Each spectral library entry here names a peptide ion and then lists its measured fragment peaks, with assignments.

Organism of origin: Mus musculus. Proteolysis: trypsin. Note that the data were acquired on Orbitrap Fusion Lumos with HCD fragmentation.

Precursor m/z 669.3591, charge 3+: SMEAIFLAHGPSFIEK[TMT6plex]
120.081/48 Imm-F
136.076/8
143.082/40
158.092/4
175.119/17
176.160/6
178.202/17
181.109/4
185.129/4
188.160/6
191.085/35 a2
195.077/4
195.088/7
201.087/7
209.104/8
213.087/14
215.139/8
217.134/10
219.080/19 b2
230.170/81 intact tag
231.098/4
233.165/10
243.134/4
245.129/4
260.107/4
261.091/4
261.160/10
266.125/4 int AHG
272.136/14
273.213/38
289.162/34
301.208/52
302.150/5
314.172/5 int EAI
332.129/4 int MEA
332.197/7 int AIF
348.123/14 b3
360.156/34
376.276/46 y1
378.166/6
419.160/7 b4
433.298/16
441.261/4
445.245/6 int PSFI
461.241/4 int EAIF
473.240/7
475.345/8
477.324/7
487.308/5 y2-H2O
504.335/7
505.319/31 y2
545.329/5
546.382/9
548.275/8
565.274/6
572.322/16 y8(2+)
586.340/4
590.322/6
603.404/17
606.367/8
618.404/16 y3
657.378/8
660.356/85
660.844/8
661.333/5
662.372/8
678.358/77
690.436/6
743.427/7
746.463/4
750.472/13
765.471/11 y4
773.440/39
792.344/4
793.385/7
804.444/4
847.525/63
852.504/7 y5
881.439/4
892.515/7
909.434/7
920.509/17
940.453/9
949.556/41 y6
988.567/4 y7-H2O
1006.578/59 y7
1020.478/8
1021.558/6
1022.521/6
1037.506/100
1049.551/20
1108.543/22
1143.636/12 y8
1150.578/5
1162.554/9
1165.562/6
1179.580/25
1180.578/54
1183.587/32
1214.674/6 y9
Posterior probability: 0.99

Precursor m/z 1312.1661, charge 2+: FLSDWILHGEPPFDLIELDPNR
120.081/8 Imm-F
158.092/2 y1-NH3
159.092/9 Imm-W
175.119/14 y1
178.201/17
195.088/4 int HG
212.103/3 int PN
223.155/2 int LH-CO
229.129/2
230.170/2
233.165/11 a2
251.150/5 int LH
261.160/9 b2
272.136/4 y2-NH3
272.176/3 int WI-CO
274.119/2 int DW-CO
289.162/1 y2
299.146/2
300.171/3 int WI
301.228/3
302.114/5 int DW
306.120/6 int HGE-H2O
308.172/3 int LHG
316.150/2 int LSD
324.130/5 int HGE
326.182/2
342.182/2 int PPF
348.192/2 b3
352.161/3
360.155/4 int PFD
368.204/5 y3-H2O
369.188/13 y3-NH3
371.135/2 int SDW-H2O
374.223/4
376.276/2
386.215/100 y3
389.146/10 int SDW
402.218/4
415.198/3 int DWI
437.215/3 int LHGE
445.208/3 b4-H2O
457.209/13 int PPFD
463.219/9 b4
473.241/2 int PFDL
474.235/4
484.217/3 y4-NH3
501.242/2 y4
502.230/8 int LSDW
531.283/2
536.214/3
542.298/2
570.293/7 int PPFDL
587.321/2
603.294/2
604.278/3
614.326/4 y5
615.316/4
621.304/8 a5
631.288/2 b5-H2O
649.299/10 b5
655.382/2
683.376/6 int PPFDLI
713.372/2 y12(2+)
713.875/2 y12(2+)+i
716.378/2
717.362/2
734.388/2 a6
743.368/2 y6
744.372/3 b6-H2O
762.383/5 b6
812.420/4
856.452/3 y7
875.467/2 b7
893.419/2
925.503/2
959.502/3
969.537/18 y8
984.531/2 a8
1012.525/2 b8
1022.517/2
1040.530/17
1069.547/3 b9
1084.562/2 y9
1198.591/3 b10
1231.632/2 y10
1328.687/4 y11
1363.654/2
1364.657/3
1407.724/2 y12-H2O
1408.721/4 y12-NH3
1425.738/26 y12
1426.741/28 y12+i
1537.771/2
1554.792/2 y13
1611.802/11 y14
1612.805/12 y14+i
1748.862/4 y15
1749.863/6 b15-H2O
1861.945/2 y16
1862.949/3 b16-H2O
Posterior probability: 0.99

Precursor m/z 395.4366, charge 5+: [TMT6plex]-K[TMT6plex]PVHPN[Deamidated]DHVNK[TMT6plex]
145.061/5
157.126/5
162.103/4
169.134/4
170.081/4
173.056/17
176.160/4
178.200/11
178.207/3
185.092/4
186.153/3
188.160/4
197.104/4
198.076/3
209.140/5
213.087/7
219.042/3
219.093/9
225.098/12
230.170/99 intact tag
236.067/4
237.135/6
247.197/4
248.181/3
253.093/11
280.221/24
294.218/38 b1(2+)
309.065/4
313.244/6
320.749/5
322.115/3
328.114/19 int PN[Deamidated]D
328.747/3
330.270/5
331.255/3
334.188/3 int PVH
337.060/7
340.059/4
340.125/4
342.744/17 b2(2+)
350.110/7
359.249/3 y1-NH3
363.727/7 y4(2+)
368.120/13 int N[Deamidated]DH
376.276/72 y1
378.234/3 b6(3+)
378.281/100
378.569/3 b6(3+)+i
386.260/6
392.279/57 b3(2+)
393.264/23
409.081/3
416.577/9 b7(3+)
419.168/5
421.240/3 y5(2+)
429.302/5
430.301/7
432.311/5
433.310/8
437.076/16
437.178/21
438.813/4
446.811/43
447.163/6
450.777/10
452.932/3
453.266/3
455.318/3
460.808/34 b4(2+)
465.173/22 int HPN[Deamidated]D
467.188/3 int N[Deamidated]DHV
473.293/15 y2-NH3
478.754/5 y6(2+)
487.308/15
490.319/98 y2
501.287/5
504.335/3
507.319/12
527.281/5 y7(2+)
536.246/6
559.434/5 a1
564.241/4 int PN[Deamidated]DHV
566.848/10 b6(2+)
572.397/18
587.428/22 b1
589.387/30 y3
597.429/3
598.428/4
601.438/3
624.361/19 b7(2+)
628.391/4
684.480/3 b2
726.445/3 y4
735.486/4
738.495/4
755.554/8 a3
763.481/4
783.549/10 b3
856.501/5
920.607/3 b4
Posterior probability: 0.99

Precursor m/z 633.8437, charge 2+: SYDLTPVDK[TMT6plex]
120.081/2
136.076/9 Imm-Y
143.118/2
147.113/3
169.133/7 int PV-CO
171.076/2
171.113/3
173.128/2
173.150/2
175.119/3
176.159/2
178.086/2
178.201/29
178.207/5
186.153/2
187.144/2 int LT-CO
188.160/2
197.128/2 int PV
201.123/11 int DL-CO
215.139/5 int LT
216.098/3
223.108/41 a2
229.118/6 int DL
230.170/35 intact tag
245.077/3
248.181/2
251.103/15 b2
273.212/3
279.098/9 int YD
284.160/2
288.203/2
294.145/3
301.207/4
312.155/5 int PVD
313.243/2
317.202/2
319.165/2
330.166/7 int DLT
344.215/5 y4(2+)
359.213/4
361.244/2
366.130/32 b3
376.276/50 y1
381.177/2
388.239/2
390.246/2
404.144/2
422.156/3
433.297/5
447.313/3
460.314/2
467.178/3
470.214/2
471.216/2
473.329/3
475.345/2
482.256/2
483.753/2
487.309/2
489.314/2
489.361/2
491.303/29 y2
506.085/2
539.340/2
543.324/3
551.345/2
580.260/2 b5
584.396/2
590.371/14 y3
600.358/3
601.394/2
601.822/6
601.883/13
603.404/2
624.849/3
641.413/2
669.412/2 y4-H2O
684.424/2
687.423/100 y4
744.443/4
766.420/2
778.394/2
779.517/2
788.471/16 y5
851.449/2
871.510/3
883.540/2 y6-H2O
887.480/3
909.434/2
966.499/2
1016.579/2 y7
1044.633/4
1108.617/2
1108.701/2
1109.553/2
1109.692/3
1110.561/3
1111.625/4
1112.623/5
1112.705/2
Posterior probability: 0.99